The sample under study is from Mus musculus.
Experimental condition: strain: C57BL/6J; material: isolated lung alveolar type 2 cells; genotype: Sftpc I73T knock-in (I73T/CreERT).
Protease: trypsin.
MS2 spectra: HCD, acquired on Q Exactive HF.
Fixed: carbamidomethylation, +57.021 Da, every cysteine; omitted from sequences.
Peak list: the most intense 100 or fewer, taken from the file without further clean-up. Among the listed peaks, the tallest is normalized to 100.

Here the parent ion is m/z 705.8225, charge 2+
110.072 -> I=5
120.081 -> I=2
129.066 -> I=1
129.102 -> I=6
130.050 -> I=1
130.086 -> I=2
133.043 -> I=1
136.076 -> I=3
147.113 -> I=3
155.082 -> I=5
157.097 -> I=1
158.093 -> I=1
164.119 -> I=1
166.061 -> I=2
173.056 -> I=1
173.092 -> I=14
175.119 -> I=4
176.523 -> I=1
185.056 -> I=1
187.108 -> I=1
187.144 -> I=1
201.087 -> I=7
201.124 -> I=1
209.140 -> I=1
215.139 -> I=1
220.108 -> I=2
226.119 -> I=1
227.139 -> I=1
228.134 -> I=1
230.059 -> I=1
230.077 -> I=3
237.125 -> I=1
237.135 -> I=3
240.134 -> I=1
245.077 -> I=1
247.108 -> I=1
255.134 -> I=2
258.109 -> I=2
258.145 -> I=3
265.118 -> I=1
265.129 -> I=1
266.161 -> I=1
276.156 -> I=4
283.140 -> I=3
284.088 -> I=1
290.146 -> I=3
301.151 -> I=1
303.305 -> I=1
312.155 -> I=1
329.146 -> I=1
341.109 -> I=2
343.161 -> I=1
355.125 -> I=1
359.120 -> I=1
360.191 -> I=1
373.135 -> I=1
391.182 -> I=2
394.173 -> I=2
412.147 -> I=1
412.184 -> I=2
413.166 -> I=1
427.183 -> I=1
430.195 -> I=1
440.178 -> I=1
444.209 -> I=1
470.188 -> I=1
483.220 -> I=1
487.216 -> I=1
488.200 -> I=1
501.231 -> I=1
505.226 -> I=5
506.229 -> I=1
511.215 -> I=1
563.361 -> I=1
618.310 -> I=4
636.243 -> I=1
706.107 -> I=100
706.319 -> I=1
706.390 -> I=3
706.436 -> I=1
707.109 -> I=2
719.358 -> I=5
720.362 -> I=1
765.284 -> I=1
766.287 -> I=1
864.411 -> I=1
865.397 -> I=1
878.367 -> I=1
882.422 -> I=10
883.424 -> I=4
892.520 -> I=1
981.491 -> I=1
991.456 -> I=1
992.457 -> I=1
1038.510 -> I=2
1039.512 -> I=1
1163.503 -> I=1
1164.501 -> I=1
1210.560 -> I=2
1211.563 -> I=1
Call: AEGDGVYTLNDEK (99%)
Modified residues: none | Chemical formula: C59H91N15O25 | Precursor mass error: -0.4 ppm | Explained intensity: 38% | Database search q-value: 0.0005
Assignments:
y1	147.113
y2	276.156
y3	391.182
y4	505.226
y5	618.310
y6	719.358
y7	882.422
y8	981.491
y9	1038.510
y11	1210.560
b2	201.087
b3	258.109
b4	373.135
y1-H2O	129.102
y1-NH3	130.086
y2-H2O	258.145
y4-H2O	487.216
y4-NH3	488.200
y7-H2O	864.411
y7-NH3	865.397
b4-H2O	355.125
b5-H2O	412.147
b6-H2O	511.215
a2	173.092
internal-GV	157.097
internal-GD	173.056
internal-TL-CO	187.144
internal-TL	215.139
internal-LN	228.134
internal-ND	230.077
internal-YT-CO	237.125
internal-DE	245.077
internal-YT-H2O	247.108
internal-YT	265.118
internal-GDGV	329.146
internal-NDE-H2O	341.109
internal-LND	343.161
internal-NDE	359.120
internal-TLND	444.209
immonium Y	136.076
y4 isotope	506.229
y6 isotope	720.362
y7 isotope	883.424
y9 isotope	1039.512
y11 isotope	1211.563